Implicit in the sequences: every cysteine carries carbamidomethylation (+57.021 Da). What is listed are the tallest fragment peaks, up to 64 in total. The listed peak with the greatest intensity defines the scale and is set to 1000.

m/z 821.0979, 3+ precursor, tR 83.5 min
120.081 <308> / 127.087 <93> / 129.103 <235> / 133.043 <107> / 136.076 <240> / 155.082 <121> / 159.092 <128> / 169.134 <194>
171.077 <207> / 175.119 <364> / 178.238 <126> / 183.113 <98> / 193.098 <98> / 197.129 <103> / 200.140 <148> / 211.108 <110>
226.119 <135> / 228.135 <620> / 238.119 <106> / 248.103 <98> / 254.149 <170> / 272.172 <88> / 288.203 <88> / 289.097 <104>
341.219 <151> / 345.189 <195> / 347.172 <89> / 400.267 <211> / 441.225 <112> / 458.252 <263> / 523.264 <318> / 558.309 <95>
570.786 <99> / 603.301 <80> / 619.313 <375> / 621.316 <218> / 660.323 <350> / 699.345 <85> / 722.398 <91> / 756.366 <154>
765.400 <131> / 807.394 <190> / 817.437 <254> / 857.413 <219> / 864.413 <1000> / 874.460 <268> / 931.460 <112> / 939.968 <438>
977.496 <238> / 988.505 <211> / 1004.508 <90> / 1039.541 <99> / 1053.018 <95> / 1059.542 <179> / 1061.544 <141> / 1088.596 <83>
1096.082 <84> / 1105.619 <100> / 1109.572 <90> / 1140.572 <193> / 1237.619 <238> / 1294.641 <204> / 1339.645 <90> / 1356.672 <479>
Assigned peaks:
175.119  y1
458.252  y3
621.316  y4
817.437  y6
874.460  y7
988.505  y8
1059.542  y9
1356.672  y12
939.968  y17²⁺
228.135  b2
341.219  b3
1105.619  b10
441.225  y3-NH3
603.301  y4-H2O
1339.645  y12-NH3
931.460  y17-NH3²⁺
211.108  b2-NH3
1088.596  b10-NH3
200.140  a2
254.149  GPV internal
523.264  PRPGD internal
136.076  Imm-Y
159.092  Imm-W
Leading candidate: INLAK[Carbamyl]PRPGDPAEANGPVYPWR (90%)
Chemical formula: C111H169N33O31
Calculated mass: 2460.2662 Da
Precursor error: +2.3 ppm
Bond coverage: 11 of 21
Organism: Homo sapiens
Residues the ladder does not order: I1-N2, A4-K5, P6-D10, P11-E13, P17-V18, P20-W21

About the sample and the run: Species of origin: Homo sapiens. The sample: material: nucleus pulposus; treatment: ex vivo explant culture with heavy arginine and lysine in hypoxia (1% oxygen); time: 7 days; medium: arginine- and lysine-free alpha-MEM with 10% dialysed FBS, Arg6 and Lys4. Cleavage enzyme: trypsin. Instrument used: Orbitrap Fusion Lumos. Fragmentation used: HCD.